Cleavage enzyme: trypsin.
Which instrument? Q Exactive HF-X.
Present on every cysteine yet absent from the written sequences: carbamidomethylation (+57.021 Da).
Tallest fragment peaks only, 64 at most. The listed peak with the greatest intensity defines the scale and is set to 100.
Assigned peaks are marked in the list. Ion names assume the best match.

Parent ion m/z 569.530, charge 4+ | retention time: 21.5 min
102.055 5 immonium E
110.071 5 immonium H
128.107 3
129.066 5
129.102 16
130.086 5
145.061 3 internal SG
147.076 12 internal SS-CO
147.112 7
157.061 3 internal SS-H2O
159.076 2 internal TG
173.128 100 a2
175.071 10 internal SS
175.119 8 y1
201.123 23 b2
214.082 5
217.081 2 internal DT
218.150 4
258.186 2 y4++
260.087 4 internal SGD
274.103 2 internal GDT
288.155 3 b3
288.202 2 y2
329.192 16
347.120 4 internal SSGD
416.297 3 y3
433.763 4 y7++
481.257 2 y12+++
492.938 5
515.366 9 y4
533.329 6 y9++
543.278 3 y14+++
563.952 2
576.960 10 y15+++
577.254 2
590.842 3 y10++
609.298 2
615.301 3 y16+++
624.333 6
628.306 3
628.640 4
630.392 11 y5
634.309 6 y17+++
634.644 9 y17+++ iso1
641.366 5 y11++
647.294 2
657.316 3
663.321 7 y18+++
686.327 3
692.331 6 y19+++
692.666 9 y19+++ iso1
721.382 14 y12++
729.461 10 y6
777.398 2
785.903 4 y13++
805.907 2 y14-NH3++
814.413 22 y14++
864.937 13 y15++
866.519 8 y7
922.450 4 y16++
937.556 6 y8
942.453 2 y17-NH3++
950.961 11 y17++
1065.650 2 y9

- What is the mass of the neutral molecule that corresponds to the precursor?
  2274.091 Da, found by subtracting 1.00728 from the m/z and multiplying the difference by 4.

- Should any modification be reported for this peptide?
  Nope.

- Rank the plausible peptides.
  SLSSGDTGECTDKAHVDVKLR [99%]